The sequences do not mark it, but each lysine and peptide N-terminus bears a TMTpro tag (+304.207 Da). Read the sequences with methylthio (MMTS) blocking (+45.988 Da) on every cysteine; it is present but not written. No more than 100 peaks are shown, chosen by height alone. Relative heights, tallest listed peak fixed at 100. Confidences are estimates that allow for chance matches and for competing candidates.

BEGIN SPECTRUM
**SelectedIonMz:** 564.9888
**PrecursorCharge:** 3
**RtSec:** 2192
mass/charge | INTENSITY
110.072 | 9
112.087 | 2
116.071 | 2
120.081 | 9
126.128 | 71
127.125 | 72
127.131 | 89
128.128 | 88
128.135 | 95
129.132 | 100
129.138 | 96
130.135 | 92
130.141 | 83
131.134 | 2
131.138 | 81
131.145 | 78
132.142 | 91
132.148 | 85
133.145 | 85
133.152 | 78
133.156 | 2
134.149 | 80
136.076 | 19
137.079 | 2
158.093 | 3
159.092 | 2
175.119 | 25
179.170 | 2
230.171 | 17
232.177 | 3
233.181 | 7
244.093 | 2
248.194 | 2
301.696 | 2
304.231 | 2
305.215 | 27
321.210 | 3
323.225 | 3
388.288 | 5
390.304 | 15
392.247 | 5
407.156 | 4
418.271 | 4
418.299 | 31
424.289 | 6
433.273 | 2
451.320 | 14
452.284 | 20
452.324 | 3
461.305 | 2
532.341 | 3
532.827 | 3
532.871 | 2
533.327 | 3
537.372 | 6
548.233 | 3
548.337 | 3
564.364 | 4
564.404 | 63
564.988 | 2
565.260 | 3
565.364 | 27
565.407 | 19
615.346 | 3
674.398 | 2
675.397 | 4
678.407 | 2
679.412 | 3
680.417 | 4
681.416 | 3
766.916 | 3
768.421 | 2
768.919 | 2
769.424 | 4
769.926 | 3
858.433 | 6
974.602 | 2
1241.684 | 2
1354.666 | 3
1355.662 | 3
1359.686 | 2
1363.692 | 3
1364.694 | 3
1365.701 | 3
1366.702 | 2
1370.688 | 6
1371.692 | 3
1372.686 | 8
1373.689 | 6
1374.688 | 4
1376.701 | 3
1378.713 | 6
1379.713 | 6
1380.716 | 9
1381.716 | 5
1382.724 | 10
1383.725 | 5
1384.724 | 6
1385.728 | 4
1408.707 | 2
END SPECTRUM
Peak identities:
y1: 175.119
y4^2: 418.271
y7: 1241.684
b1: 452.284
b2: 615.346
b4: 858.433
y1-17: 158.093
a1: 424.289
p^3: 564.988
int. YQD: 407.156
Imm-R-17: 112.087
Imm-F: 120.081
Imm-Y: 136.076
cleaved tag: 305.215
tag reporter: 126.128
tag reporter: 127.125
tag reporter: 127.131
tag reporter: 128.128
tag reporter: 128.135
tag reporter: 129.132
tag reporter: 129.138
tag reporter: 130.135
tag reporter: 130.141
tag reporter: 131.134
tag reporter: 131.138
tag reporter: 131.145
tag reporter: 132.142
tag reporter: 132.148
tag reporter: 133.145
tag reporter: 133.152
tag reporter: 133.156
tag reporter: 134.149
Imm-Y+i: 137.079
Best candidate: FYQDLKDR [probable, 95%]
Modifications: only the fixed ones
Mass error: -2.7 ppm
Protein's organism: Homo sapiens
Observed mass: 1691.945 Da

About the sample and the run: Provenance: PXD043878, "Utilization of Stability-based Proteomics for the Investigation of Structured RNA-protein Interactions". The biological material was derived from Homo sapiens. The sample: strain: LNCaP; material: nuclear lysate. The proteins had been digested by trypsin. Which instrument and fragmentation? Orbitrap Exploris 480 and HCD.